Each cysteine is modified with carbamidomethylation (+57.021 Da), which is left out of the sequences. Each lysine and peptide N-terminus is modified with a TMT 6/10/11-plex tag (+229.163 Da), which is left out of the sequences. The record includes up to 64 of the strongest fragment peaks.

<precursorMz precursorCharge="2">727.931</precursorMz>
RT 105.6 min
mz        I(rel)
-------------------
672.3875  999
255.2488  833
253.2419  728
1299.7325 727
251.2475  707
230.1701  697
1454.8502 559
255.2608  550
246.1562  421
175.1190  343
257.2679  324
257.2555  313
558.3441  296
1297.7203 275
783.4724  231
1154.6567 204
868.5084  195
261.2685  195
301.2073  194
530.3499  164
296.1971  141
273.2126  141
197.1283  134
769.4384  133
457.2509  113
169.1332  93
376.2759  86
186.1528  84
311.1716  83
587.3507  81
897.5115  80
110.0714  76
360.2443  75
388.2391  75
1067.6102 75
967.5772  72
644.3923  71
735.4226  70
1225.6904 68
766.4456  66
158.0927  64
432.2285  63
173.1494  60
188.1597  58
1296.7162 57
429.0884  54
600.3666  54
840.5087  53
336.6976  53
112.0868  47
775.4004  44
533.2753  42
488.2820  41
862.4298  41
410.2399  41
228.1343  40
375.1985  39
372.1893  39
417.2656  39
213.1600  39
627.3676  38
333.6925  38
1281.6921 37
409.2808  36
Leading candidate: ASGLNPVVLEAR
Est. probability: 0.99
Could also be: none in contention
Molecular formula: C61[13C]4H112N17[15N]O19
Bond coverage: 10 of 11
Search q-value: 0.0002
From protein: monoamine oxidase (A0A3Q2CV34)
Position in protein: 26-37
Taxon: Cyprinodon variegatus
Order not shown by the fragments: G3-L4
Peak labels:
672.3875,b5
230.1701,cleaved tag
1454.8502,parent
246.1562,y2
175.1190,y1
558.3441,b4
783.4724,y7
1154.6567,y11
868.5084,b7
301.2073,b1
530.3499,a4
296.1971,int. PVV
273.2126,a1
769.4384,b6
311.1716,int. NPV
587.3507,y5
897.5115,y8
360.2443,a2
388.2391,b2
1067.6102,y10
967.5772,b8
644.3923,a5
766.4456,y7-NH3
158.0927,y1-NH3
840.5087,a7
112.0868,immonium R-NH3
488.2820,y4
410.2399,int. NPVV
375.1985,y3
372.1893,int. SGLN
417.2656,a3
409.2808,int. PVVL

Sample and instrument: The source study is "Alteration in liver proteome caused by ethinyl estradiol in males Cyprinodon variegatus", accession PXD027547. Sample origin: Cyprinodon variegatus. Conditions of this sample: run type: fraction series; material: liver; sex: male; TMT mix: 5 ethinyl estradiol 100 ng/L pools and 5 solvent control (DMSO) pools; time: 7 days exposure. Proteins were cut into peptides with trypsin. Instrument used: LTQ Orbitrap Elite.